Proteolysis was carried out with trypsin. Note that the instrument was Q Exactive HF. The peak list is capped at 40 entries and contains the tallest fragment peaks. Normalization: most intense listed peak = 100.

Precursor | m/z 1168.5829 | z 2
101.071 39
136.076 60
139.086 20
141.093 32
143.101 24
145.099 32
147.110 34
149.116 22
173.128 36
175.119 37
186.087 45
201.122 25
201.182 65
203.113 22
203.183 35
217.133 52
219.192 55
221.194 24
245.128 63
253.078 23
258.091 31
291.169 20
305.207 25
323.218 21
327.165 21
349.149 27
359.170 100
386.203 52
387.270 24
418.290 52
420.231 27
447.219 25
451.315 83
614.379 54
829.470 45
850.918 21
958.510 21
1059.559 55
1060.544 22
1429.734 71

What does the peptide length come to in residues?
The peptide has 17 residues.

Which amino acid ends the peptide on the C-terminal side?
That is lysine (K).

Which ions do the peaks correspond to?
y1 = 451.315, y2 = 614.379, y4 = 829.470, y5 = 958.510, y6 = 1059.559, y9 = 1429.734, b2 = 201.122, b4 = 386.203, a2 = 173.128, internal QGY = 349.149, internal PFN = 359.170, imm Q = 101.071, imm Y = 136.076

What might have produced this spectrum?
SLQGYPFNPC[Carbamidomethyl]LTESQYK[iTRAQ8plex] [99%]

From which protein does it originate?
Arginine kinase Lit v 2.0101 (Q004B5), residues 130 to 146; the same sequence is also encoded elsewhere (other genes: 2).

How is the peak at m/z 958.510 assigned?
m/z 958.510 is y5: the last 5 residues (ESQYK), charge 1+.